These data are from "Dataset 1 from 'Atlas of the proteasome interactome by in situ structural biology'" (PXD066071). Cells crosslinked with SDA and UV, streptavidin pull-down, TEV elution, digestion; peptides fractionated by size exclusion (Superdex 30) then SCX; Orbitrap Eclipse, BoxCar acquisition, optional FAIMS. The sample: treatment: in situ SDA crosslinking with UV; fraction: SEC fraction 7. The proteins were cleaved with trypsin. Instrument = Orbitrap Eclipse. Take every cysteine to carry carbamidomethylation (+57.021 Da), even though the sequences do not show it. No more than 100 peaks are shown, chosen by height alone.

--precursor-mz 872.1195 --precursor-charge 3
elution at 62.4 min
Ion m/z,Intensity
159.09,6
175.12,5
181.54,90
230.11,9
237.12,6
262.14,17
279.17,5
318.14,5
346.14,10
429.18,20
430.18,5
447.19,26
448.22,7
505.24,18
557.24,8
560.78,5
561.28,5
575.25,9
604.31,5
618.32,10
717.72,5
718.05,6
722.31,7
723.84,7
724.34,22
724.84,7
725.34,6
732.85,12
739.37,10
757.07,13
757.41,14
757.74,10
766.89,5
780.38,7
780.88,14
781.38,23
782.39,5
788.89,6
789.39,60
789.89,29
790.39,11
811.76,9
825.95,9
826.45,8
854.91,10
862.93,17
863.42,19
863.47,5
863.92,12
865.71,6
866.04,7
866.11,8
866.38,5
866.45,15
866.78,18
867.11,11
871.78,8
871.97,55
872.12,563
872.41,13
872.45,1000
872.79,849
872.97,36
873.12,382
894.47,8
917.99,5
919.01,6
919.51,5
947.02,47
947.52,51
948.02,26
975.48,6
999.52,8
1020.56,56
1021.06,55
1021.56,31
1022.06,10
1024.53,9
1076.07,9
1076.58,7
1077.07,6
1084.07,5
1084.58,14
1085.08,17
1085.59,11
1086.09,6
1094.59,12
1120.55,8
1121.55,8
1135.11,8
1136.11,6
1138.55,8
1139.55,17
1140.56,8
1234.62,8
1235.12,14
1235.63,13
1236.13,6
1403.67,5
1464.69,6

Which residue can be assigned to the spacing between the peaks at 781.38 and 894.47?
Here the gap is 113.09, a match for leucine or isoleucine (L/I) with its residue mass of 113.08.

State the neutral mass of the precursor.
2613.337 Da = 3 × (m/z − 1.00728).

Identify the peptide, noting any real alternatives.
(-17.03)-QAYTQFGGKRPFGVSLLYIGWDK
Confidence in the match: very strong
Other candidates: none

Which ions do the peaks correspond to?
  262.14 y2
  448.22 y3
  505.24 y4
  618.32 y5
  781.38 y6
  894.47 y7
  1094.59 y9
  825.95 y14^2+
  947.02 y17^2+
  1020.56 y18^2+
  1084.58 y19^2+
  1135.11 y20^2+
  757.07 y20^3+
  346.14 b3
  447.19 b4
  575.25 b5
  722.31 b6
  1120.55 b10
  560.78 b10^2+
  1084.07 b20^2+
  1234.62 b22^2+
  1076.07 y19-NH3^2+
  429.18 b4-H2O
  557.24 b5-H2O
  318.14 a3
  866.11 precursor-H2O^3+
  866.45 precursor-NH3^3+
  872.12 precursor^3+
  230.11 int(TQ)
  159.09 imm(W)
  430.18 b4-H2O M+1
  561.28 b10^2+ M+1
  757.41 y20^3+ M+1
  757.74 y20^3+ M+2
  782.39 y6 M+1
  826.45 y14^2+ M+1
  866.78 precursor-NH3^3+ M+1
  867.11 precursor-NH3^3+ M+2
  872.45 precursor^3+ M+1
  872.79 precursor^3+ M+2
  873.12 precursor^3+ M+3
  947.52 y17^2+ M+1
  948.02 y17^2+ M+2
  1021.06 y18^2+ M+1
  1021.56 y18^2+ M+2
  1022.06 y18^2+ M+3
  1076.58 y19-NH3^2+ M+1
  1077.07 y19-NH3^2+ M+2
  1085.08 y19^2+ M+1
  1085.59 y19^2+ M+2
  1086.09 y19^2+ M+3
  1121.55 b10 M+1
  1235.12 b22^2+ M+1
  1235.63 b22^2+ M+2
  1236.13 b22^2+ M+3